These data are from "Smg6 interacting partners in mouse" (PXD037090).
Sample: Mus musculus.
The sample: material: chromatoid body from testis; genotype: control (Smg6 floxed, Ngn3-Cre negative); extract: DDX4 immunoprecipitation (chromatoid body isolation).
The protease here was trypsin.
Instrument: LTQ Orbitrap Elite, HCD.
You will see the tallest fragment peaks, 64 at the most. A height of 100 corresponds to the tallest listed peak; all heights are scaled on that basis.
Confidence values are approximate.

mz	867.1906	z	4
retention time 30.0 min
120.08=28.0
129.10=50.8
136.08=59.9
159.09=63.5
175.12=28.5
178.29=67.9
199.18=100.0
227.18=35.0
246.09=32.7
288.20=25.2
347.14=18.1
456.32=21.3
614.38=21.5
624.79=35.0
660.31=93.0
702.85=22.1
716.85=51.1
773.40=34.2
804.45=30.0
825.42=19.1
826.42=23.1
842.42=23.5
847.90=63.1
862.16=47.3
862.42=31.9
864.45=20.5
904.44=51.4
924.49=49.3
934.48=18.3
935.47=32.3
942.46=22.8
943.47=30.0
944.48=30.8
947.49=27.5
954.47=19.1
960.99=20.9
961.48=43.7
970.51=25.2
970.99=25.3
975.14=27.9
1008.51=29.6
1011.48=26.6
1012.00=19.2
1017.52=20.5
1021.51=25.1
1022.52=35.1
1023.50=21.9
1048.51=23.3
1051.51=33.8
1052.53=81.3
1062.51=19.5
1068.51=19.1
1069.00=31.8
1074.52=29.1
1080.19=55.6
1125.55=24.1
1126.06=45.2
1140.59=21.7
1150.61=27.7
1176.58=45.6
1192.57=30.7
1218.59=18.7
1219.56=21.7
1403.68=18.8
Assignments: y1 +R = 175.12; y9 = 947.49; y16^2 = 847.90; y17^2 +I = 904.44; y18^2 +I = 960.99; y19^2 +L = 1017.52; b11^2 = 624.79; b12^2 +A = 660.31; b13^2 +L = 716.85; b14^2 +L = 773.40; imm. F = 120.08; imm. Y = 136.08
Call: IAEQMHSHSINALLIIGGFEGYHGAIMLSEAR
Confidence in the match: fairly high
Lower-ranked matches: none in contention
Modifications: none | Formula: C153H241N43O45S2 | Precursor mass error: -0.0 ppm | Bonds covered: 8 of 31 | Organism: Mus musculus | Observed mass: 3464.733 Da | Order not fixed by the main ion series: I1-N11, G17-H23, G24-A31